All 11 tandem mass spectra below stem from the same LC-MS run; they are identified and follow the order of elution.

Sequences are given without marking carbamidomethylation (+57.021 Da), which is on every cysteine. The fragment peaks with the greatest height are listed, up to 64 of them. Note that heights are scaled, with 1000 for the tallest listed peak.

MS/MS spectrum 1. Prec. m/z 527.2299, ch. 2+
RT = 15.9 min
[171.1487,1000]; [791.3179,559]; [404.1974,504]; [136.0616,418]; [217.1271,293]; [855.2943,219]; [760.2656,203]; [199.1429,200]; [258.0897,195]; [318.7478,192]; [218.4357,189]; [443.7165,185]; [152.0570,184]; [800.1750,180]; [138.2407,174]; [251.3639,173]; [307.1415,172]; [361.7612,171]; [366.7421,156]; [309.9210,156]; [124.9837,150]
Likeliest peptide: VVGCM[Oxidation]SPCK
Estimated confidence: 0.90
Other possibilities: -
Modified residues: oxidation on M5; Molecular formula: C41H72N12O14S3; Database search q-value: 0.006
Ion assignments:
171.1487: a2
199.1429: b2
307.1415: y2
404.1974: y3
791.3179: y7-CH4SO

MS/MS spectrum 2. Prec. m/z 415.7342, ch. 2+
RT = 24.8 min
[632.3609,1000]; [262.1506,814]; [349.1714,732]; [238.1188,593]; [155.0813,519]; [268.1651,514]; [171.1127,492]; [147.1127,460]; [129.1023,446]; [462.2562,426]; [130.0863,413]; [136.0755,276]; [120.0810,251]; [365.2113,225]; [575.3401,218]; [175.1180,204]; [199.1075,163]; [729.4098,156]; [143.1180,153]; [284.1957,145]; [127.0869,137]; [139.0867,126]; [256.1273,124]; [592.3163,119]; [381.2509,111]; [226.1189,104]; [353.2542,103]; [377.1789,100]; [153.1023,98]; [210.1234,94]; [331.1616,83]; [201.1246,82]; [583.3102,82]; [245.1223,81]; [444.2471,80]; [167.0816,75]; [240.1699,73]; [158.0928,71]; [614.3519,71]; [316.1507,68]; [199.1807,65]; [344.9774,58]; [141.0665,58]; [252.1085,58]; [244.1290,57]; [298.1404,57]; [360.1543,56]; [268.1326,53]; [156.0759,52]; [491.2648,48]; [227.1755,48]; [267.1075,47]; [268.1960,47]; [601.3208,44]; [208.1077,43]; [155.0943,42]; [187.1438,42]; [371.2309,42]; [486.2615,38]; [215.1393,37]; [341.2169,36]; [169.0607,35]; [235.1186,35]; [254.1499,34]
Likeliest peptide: TPGLLSDK
Estimated confidence: 0.99
Other possibilities: -
Modified residues: none; Molecular formula: C36H63N9O13; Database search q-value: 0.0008; From protein: VWFA domain-containing protein (PROFUN_06232, A0A2P6NE45)
Ion assignments:
127.0869: internal-PG-CO
129.1023: y1-H2O
130.0863: y1-NH3
147.1127: y1
155.0813: internal-PG
171.1127: a2
199.1075: b2
199.1807: internal-LL-CO
201.1246: internal-LS
227.1755: internal-LL
238.1188: b3-H2O
244.1290: y2-H2O
256.1273: b3
268.1651: internal-PGL
284.1957: internal-GLL
298.1404: internal-LSD-H2O
316.1507: internal-LSD
331.1616: y3-H2O
349.1714: y3
365.2113: y7²⁺
371.2309: internal-GLLS
381.2509: internal-PGLL
444.2471: y4-H2O
462.2562: y4
575.3401: y5
583.3102: internal-PGLLSD
614.3519: y6-H2O
632.3609: y6
729.4098: y7

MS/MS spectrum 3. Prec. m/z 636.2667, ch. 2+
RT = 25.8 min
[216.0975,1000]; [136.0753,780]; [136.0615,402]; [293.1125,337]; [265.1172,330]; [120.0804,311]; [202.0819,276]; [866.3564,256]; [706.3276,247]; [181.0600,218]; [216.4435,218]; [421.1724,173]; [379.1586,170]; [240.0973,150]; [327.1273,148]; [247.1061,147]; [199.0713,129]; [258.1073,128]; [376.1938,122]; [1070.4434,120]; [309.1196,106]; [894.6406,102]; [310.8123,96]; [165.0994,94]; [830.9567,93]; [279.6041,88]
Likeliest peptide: NSGFCGCISNR
Estimated confidence: 0.90
Other possibilities: -
Modified residues: only the fixed ones; Molecular formula: C49H78N18O18S2; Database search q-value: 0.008; From protein: Uncharacterized protein (PROFUN_02614, A0A2P6NV75)
Ion assignments:
120.0804: imm F
202.0819: b2
376.1938: y3
706.3276: y6
866.3564: y7
1070.4434: y9

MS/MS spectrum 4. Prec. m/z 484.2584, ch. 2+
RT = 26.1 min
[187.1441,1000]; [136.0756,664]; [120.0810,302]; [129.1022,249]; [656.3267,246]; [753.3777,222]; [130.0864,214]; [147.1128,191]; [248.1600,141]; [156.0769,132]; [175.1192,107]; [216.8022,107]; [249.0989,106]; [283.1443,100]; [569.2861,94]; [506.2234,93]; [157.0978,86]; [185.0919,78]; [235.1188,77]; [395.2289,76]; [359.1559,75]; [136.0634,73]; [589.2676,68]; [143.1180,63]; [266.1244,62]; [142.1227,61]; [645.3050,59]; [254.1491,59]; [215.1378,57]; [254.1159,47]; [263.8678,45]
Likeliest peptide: TLPSSSFTK
Estimated confidence: 0.99
Other possibilities: -
Modified residues: none; Molecular formula: C43H70N10O15; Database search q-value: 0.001
Ion assignments:
120.0810: imm F
129.1022: y1-H2O
130.0864: y1-NH3
147.1128: y1
157.0978: internal-PS-CO
185.0919: internal-PS
187.1441: a2
215.1378: b2
248.1600: y2
359.1559: internal-PSSS
395.2289: y3
506.2234: internal-PSSSF
569.2861: y5
656.3267: y6
753.3777: y7

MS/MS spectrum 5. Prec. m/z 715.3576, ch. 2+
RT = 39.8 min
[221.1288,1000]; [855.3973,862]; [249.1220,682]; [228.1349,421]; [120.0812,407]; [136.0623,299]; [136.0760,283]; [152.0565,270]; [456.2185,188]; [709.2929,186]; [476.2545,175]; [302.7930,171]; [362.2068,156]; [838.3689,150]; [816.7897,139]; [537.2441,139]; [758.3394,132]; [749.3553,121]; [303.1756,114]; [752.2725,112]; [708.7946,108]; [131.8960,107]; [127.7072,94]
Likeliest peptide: TFLNVPGTGSHGDK
Estimated confidence: 0.90
Other possibilities: -
Modified residues: none; Molecular formula: C62H96N18O21; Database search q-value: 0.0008; From protein: 3-carboxymuconate cyclase (PROFUN_14606, A0A2P6MZC6)
Ion assignments:
120.0812: imm F
221.1288: a2
228.1349: internal-LN
249.1220: b2
362.2068: b3
456.2185: y4
476.2545: b4
537.2441: internal-PGTGSH
758.3394: y8
838.3689: y9-NH3
855.3973: y9

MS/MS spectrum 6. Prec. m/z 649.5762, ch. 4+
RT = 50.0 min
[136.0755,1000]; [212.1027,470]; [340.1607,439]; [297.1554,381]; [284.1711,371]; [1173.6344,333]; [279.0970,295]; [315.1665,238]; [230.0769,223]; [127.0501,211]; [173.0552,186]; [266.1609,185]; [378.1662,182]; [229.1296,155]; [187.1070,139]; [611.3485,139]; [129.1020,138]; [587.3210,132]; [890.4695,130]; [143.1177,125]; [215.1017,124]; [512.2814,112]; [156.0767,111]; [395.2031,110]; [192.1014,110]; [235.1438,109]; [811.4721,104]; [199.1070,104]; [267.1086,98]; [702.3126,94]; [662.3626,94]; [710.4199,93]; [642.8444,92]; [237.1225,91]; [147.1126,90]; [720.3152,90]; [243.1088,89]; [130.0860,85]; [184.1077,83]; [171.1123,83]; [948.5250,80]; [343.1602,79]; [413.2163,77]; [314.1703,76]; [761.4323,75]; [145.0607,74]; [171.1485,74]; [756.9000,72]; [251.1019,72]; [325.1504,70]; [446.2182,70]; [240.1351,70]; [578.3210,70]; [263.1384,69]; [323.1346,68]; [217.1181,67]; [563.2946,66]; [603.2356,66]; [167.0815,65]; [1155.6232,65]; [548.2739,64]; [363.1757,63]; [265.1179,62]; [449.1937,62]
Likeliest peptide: GDGLYDVVYTPNQPGAHTVVVEHK
Estimated confidence: 0.99
Other possibilities: -
Modified residues: none; Molecular formula: C116H175N31O37; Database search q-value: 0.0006; From protein: Calponin-homology (CH) domain-containing protein (PROFUN_04164, A0A2P6NVT1)
Ion assignments:
129.1020: y1-H2O
130.0860: y1-NH3
136.0755: imm Y
143.1177: internal-GL-CO
145.0607: a2
147.1126: y1
171.1123: internal-GL
173.0552: b2
184.1077: internal-PN-CO
187.1070: internal-DV-CO
199.1070: internal-TP
212.1027: internal-PN
215.1017: internal-DV
230.0769: b3
235.1438: internal-VY-CO
237.1225: internal-YT-CO
243.1088: internal-NQ
251.1019: internal-YD-CO
263.1384: internal-VY
265.1179: internal-YT
266.1609: y2-H2O
267.1086: internal-EH
279.0970: internal-YD
284.1711: y2
314.1703: internal-DVV
315.1665: a4
325.1504: b4-H2O
340.1607: internal-PNQ
343.1602: b4
363.1757: internal-PGAH
378.1662: internal-YDV
395.2031: y3-H2O
413.2163: y3
512.2814: y4
563.2946: internal-PGAHTV
578.3210: y11-H2O²⁺
587.3210: y11²⁺
603.2356: b6-H2O
611.3485: y5
702.3126: b7-H2O
710.4199: y6
720.3152: b7
756.9000: y14²⁺
811.4721: y7
948.5250: y8
1155.6232: y11-H2O
1173.6344: y11

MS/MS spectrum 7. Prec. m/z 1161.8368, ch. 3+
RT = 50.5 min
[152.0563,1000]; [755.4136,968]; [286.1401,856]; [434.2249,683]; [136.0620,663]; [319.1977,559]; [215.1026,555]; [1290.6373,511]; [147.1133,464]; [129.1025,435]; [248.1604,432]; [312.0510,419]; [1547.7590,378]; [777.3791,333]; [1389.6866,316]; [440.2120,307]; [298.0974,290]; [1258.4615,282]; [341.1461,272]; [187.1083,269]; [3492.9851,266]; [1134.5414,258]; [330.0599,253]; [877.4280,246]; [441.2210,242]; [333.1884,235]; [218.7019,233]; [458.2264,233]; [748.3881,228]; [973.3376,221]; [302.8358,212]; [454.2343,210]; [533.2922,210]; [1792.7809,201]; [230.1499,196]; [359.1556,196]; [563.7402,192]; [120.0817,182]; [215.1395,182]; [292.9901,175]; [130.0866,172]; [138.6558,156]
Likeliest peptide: VDAATLTACHNMFTSAVCHTSSEDESQVDATK
Estimated confidence: 0.90
Other possibilities: -
Modified residues: only the fixed ones; Molecular formula: C141H223N41O56S3; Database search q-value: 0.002
Ion assignments:
120.0817: imm F
129.1025: y1-H2O
130.0866: y1-NH3
147.1133: y1
187.1083: a2
215.1026: b2
230.1499: y2-H2O
248.1604: y2
286.1401: b3
319.1977: y3
359.1556: internal-DAAT
434.2249: y4
440.2120: b5-H2O
458.2264: b5
533.2922: y5
748.3881: y7
877.4280: y8
1792.7809: y16

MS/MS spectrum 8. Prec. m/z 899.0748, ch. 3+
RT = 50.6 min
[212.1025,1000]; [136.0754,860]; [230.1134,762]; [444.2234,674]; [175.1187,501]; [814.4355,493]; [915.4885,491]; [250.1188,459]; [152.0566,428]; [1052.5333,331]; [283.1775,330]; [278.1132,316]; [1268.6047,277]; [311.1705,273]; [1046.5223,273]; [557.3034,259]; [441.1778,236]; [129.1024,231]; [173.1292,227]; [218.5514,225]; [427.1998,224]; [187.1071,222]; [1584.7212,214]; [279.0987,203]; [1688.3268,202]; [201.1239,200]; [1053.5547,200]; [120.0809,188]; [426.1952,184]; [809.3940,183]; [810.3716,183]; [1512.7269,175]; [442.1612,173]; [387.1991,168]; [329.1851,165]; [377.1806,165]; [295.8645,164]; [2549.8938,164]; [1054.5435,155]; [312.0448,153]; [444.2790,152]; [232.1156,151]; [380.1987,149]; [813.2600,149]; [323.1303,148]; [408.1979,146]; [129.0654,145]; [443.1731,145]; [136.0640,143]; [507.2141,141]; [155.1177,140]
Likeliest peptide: GATVNYYDVEAEDSEHTGSLIGPDR
Estimated confidence: 0.90
Other possibilities: -
Modified residues: none; Molecular formula: C114H171N31O45; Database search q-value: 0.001; From protein: Coagulation factor 5/8 type domain-containing protein (PROFUN_03576, A0A2P6MSH7)
Ion assignments:
129.0654: b2
136.0754: imm Y
173.1292: internal-TV-CO
175.1187: y1
201.1239: internal-TV
212.1025: b3-H2O
230.1134: b3
250.1188: internal-NY-CO
278.1132: internal-NY
279.0987: internal-YD
311.1705: b4-H2O
329.1851: b4
377.1806: internal-VNY
387.1991: y3
426.1952: b5-NH3
427.1998: y4-NH3
441.1778: internal-NYY
442.1612: internal-YYD
444.2234: y4
557.3034: y5
814.4355: y8
915.4885: y9
1052.5333: y10
1268.6047: y12

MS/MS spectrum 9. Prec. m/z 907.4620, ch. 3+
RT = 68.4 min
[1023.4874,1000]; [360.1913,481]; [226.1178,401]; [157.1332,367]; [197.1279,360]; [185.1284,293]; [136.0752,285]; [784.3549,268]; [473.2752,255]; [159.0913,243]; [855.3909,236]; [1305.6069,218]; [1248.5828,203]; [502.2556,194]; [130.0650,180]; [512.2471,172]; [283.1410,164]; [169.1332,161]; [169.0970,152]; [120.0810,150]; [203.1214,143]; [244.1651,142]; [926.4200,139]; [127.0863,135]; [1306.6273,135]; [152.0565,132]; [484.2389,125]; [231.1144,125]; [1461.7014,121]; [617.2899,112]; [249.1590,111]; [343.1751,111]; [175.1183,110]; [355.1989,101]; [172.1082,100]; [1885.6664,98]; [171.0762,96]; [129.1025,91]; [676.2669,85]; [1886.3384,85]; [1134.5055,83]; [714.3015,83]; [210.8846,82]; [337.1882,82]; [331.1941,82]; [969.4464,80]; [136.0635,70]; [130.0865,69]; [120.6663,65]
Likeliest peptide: AITSEPVYIVWGVGPQPAAGSQSYSR
Estimated confidence: 0.90
Other possibilities: -
Modified residues: none; Molecular formula: C123H186N32O38; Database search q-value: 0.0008; From protein: Ferric reductase-like transmembrane protein (PROFUN_01774, A0A2P6MWI3)
Ion assignments:
136.0752: imm Y
157.1332: a2
159.0913: imm W
169.0970: internal-PA
169.1332: internal-PV-CO
175.1183: y1
185.1284: b2
197.1279: internal-PV
226.1178: internal-PQ
283.1410: internal-GPQ
343.1751: internal-VWG
355.1989: b4-H2O
360.1913: internal-PVY
473.2752: internal-PVYI
484.2389: b5-H2O
502.2556: b5
512.2471: y4
784.3549: y7
855.3909: y8
926.4200: y9
1023.4874: y10
1134.5055: y11-NH3
1248.5828: y12
1305.6069: y13
1461.7014: y15

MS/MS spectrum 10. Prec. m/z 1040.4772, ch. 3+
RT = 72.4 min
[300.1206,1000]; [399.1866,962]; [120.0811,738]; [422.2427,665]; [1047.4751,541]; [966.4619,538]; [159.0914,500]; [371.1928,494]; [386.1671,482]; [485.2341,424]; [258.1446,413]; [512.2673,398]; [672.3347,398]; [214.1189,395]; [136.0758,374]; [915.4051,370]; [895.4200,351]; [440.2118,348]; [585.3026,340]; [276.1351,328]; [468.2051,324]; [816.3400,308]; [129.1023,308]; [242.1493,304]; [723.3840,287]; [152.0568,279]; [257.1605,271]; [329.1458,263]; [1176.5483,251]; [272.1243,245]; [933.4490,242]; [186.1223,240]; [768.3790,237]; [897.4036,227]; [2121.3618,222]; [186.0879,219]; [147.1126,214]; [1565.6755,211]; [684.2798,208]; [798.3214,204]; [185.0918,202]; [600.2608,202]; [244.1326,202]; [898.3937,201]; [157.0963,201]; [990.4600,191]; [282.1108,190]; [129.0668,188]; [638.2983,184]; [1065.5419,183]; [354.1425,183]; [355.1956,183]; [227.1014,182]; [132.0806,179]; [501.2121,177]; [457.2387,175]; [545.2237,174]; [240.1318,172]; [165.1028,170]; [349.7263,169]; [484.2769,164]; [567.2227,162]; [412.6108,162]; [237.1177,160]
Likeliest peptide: DGVNVDSEVPSDVIQGANFEGGGGFSYFQK
Estimated confidence: 0.99
Other possibilities: -
Modified residues: none; Molecular formula: C137H199N35O49; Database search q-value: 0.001; From protein: Peptidase S53 domain-containing protein (PROFUN_15294, A0A2P6MMB1)
Ion assignments:
120.0811: imm F
129.0668: internal-GA
129.1023: y1-H2O
136.0758: imm Y
147.1126: y1
157.0963: internal-GV
185.0918: internal-PS
186.0879: internal-QG
186.1223: internal-VN-CO
214.1189: internal-VN
242.1493: internal-IQ
244.1326: a3
257.1605: y2-H2O
258.1446: y2-NH3
272.1243: b3
276.1351: internal-FQ
282.1108: internal-PSD-H2O
300.1206: internal-PSD
329.1458: internal-NVD
386.1671: b4
399.1866: internal-VPSD
422.2427: y3
457.2387: a5
468.2051: b5-NH3
485.2341: b5
512.2673: internal-PSDVI
585.3026: y4
600.2608: b6
672.3347: y5
798.3214: b8-H2O
816.3400: b8
895.4200: y17-NH3²⁺
897.4036: b9-H2O
915.4051: b9
933.4490: y8
990.4600: y9
1047.4751: y10

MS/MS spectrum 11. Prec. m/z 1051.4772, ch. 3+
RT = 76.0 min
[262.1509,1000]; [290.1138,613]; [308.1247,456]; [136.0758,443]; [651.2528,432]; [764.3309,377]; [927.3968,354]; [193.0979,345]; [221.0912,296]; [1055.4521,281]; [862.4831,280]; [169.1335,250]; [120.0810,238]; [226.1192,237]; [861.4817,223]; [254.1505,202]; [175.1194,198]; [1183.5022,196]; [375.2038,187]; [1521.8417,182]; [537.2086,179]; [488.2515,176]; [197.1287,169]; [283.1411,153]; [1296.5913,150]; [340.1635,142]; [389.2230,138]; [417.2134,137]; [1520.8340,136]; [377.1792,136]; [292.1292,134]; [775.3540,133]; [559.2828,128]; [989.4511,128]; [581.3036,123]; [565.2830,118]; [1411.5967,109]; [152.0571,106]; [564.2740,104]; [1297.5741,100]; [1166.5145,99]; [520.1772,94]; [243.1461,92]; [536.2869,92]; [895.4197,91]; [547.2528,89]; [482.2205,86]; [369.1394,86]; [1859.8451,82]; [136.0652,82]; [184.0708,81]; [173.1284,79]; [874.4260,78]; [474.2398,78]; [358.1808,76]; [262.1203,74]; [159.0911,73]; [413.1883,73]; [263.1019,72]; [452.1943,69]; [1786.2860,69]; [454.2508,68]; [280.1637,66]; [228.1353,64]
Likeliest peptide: GYSIPVGYAATDVDANFDLQQYLNCDSR
Estimated confidence: 0.90
Other possibilities: -
Modified residues: only the fixed ones; Molecular formula: C137H202N36O48S; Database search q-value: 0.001; From protein: Putative 1,3-beta-glucanosyltransferase (PROFUN_10830, A0A2P6NCR3)
Ion assignments:
120.0810: imm F
136.0758: imm Y
169.1335: internal-PV-CO
175.1194: y1
193.0979: a2
197.1287: internal-PV
221.0912: b2
228.1353: internal-LN
254.1505: internal-PVG
262.1203: internal-NF
262.1509: y2
263.1019: internal-FD
290.1138: b3-H2O
292.1292: internal-QY
308.1247: b3
377.1792: y3
417.2134: internal-PVGY
488.2515: internal-PVGYA
520.1772: y4-NH3
537.2086: y4
559.2828: internal-PVGYAA
651.2528: y5
764.3309: y6
927.3968: y7
1055.4521: y8
1183.5022: y9
1296.5913: y10

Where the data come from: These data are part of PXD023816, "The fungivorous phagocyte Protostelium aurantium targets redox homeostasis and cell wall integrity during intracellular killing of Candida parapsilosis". Species listed for the study: Lodderomyces parapsilosis and Planoprotostelium fungivorum. The sample: material: amoeba trophozoite cytoplasmic granules; medium: 2 mM phosphate buffer with Candida parapsilosis as food; extract: 2% acetic acid extract of membrane pellet, 10 kDa concentrated. The sample was digested using trypsin. Run on Q Exactive HF.